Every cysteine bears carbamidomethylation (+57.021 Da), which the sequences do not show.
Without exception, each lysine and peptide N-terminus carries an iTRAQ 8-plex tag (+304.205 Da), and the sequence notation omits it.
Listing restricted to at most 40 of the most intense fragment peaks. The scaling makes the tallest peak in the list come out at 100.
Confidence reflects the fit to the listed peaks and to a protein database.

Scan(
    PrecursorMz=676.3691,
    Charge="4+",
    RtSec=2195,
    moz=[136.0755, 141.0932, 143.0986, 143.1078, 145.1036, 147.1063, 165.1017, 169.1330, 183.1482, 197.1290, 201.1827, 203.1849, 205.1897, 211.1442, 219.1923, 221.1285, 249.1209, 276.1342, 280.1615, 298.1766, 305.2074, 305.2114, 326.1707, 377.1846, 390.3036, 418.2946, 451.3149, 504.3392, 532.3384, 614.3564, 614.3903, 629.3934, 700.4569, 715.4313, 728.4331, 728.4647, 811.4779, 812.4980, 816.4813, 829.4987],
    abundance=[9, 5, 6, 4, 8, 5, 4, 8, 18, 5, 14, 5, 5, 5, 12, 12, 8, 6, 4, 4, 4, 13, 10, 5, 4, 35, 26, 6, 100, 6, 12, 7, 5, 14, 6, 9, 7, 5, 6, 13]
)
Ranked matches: {"INPVTFQLEPIDNTTTYK": "confident, 99%"}
Elemental formula: C109[13C]14H196N28[15N]2O37 | Theoretical neutral mass: 2701.4788 Da | Bonds covered: 9 of 17 | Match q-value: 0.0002 | Source protein: Patatin (Ahy_Scaffold1g107416, A0A444WVN5) | Position in protein: 363-380 | Observed mass: 2701.447 Da | Stretches of unproven order: F6-T14
Peak annotations: {"imm(Y)": 136.0755, "int. PV-CO": 169.1330, "int. PI-CO": 183.1482, "int. PV": 197.1290, "int. PI": 211.1442, "int. FQ": 276.1342, "int. PVT": 298.1766, "tag ion": 305.2114, "int. PID": 326.1707, "int. TFQ": 377.1846, "a1": 390.3036, "b1": 418.2946, "y1": 451.3149, "a2": 504.3392, "b2": 532.3384, "y2": 614.3903, "b3": 629.3934, "y3": 715.4313, "b4": 728.4647, "b5-NH3": 812.4980, "y4": 816.4813, "b5": 829.4987}

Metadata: Sample organism: Arachis hypogaea. Digestion of the proteins employed trypsin. Spectrometer: TripleTOF 5600.